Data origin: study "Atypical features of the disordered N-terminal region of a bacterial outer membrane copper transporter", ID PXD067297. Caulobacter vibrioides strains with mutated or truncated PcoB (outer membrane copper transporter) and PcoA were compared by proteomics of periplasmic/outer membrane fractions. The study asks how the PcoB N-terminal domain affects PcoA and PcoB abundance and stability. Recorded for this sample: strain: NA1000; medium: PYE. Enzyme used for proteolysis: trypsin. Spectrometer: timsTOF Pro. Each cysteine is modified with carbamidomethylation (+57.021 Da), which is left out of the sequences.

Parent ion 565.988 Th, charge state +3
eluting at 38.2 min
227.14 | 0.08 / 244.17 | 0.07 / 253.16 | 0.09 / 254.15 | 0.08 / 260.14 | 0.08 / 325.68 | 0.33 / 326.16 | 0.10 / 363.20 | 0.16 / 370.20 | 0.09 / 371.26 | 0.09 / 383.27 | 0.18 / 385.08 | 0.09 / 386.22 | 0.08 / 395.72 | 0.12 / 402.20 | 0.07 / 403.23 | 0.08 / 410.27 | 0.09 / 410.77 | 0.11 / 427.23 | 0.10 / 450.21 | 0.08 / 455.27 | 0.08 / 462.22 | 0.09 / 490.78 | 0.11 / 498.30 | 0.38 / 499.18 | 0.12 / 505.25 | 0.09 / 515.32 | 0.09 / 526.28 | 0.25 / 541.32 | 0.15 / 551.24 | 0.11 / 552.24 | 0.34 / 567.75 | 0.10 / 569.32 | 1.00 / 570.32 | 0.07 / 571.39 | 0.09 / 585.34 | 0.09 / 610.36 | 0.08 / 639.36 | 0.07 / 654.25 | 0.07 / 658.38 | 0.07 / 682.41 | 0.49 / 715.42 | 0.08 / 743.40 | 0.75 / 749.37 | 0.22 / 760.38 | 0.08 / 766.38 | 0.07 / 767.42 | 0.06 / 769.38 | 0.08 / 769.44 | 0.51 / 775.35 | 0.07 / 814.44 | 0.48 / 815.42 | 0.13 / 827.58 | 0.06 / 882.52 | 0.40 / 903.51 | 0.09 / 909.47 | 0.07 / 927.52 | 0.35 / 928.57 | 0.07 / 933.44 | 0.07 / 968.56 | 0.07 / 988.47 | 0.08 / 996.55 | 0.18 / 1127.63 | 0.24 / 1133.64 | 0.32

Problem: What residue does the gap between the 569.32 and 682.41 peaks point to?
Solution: That is a gap of 113.09, so it matches leucine or isoleucine (L/I) (residue mass 113.08).

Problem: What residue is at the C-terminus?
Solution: Lysine [K].

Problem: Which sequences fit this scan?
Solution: RIIDSTGALSLPEVPK
Certainty: secure, 99%

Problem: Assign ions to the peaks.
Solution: 569.32 y5 | 743.40 b7 | 769.44 y7 | 682.41 y6 | 814.44 b8 | 882.52 y8 | 498.30 b4 | 927.52 b9 | 1127.63 b11 | 383.27 b3 | 996.55 b10-H2O | 363.20 b7-H2O^2 | 253.16 b2-NH3 | 585.34 b5 | 227.14 y2-NH3 | 244.17 y2

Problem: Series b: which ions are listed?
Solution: b3, b4, b5, b7, b8, b9 and b11.